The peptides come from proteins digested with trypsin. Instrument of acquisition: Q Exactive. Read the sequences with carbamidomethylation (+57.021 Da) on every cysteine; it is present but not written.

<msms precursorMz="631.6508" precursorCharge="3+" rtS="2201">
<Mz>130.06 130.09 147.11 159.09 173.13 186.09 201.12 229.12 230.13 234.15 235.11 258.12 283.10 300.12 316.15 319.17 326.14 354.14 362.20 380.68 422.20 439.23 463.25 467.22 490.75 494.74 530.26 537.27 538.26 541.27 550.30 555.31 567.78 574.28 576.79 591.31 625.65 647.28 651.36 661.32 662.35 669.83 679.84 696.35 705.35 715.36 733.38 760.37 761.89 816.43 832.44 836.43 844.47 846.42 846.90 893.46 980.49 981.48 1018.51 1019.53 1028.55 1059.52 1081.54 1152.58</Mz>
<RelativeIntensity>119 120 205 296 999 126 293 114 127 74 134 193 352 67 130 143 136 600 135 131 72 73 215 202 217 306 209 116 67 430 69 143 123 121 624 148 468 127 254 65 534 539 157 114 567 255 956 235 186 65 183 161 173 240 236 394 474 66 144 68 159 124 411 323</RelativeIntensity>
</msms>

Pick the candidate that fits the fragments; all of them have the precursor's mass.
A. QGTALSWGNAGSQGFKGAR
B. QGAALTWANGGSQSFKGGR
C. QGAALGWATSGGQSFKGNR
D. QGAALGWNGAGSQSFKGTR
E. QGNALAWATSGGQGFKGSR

E.

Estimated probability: 0.99
Peak annotations:
* 319.17 = y3
* 651.36 = y6
* 893.46 = y9
* 980.49 = y10
* 490.75 = y10^2
* 1081.54 = y11
* 541.27 = y11^2
* 1152.58 = y12
* 576.79 = y12^2
* 669.83 = y13^2
* 705.35 = y14^2
* 761.89 = y15^2
* 186.09 = b2
* 567.78 = y12-H2O^2
* 661.32 = y13-NH3^2
* 696.35 = y14-H2O^2
* 283.10 = b3-NH3
* 354.14 = b4-NH3
* 467.22 = b5-NH3
* 537.27 = b6-H2O
* 538.26 = b6-NH3
* 625.65 = precursor-H2O^3
* 230.13 = int. AW-CO
* 258.12 = int. AW
* 159.09 = W immonium
Probably co-isolated: M(+15.99)NKQELIDAVAAQTGASK [z=3] - y1 147.11, y2 234.15, y4 362.20, y5 463.25, y6 591.31, b5 647.28, y7 662.35, y8 733.38, b6 760.37, b9 1059.52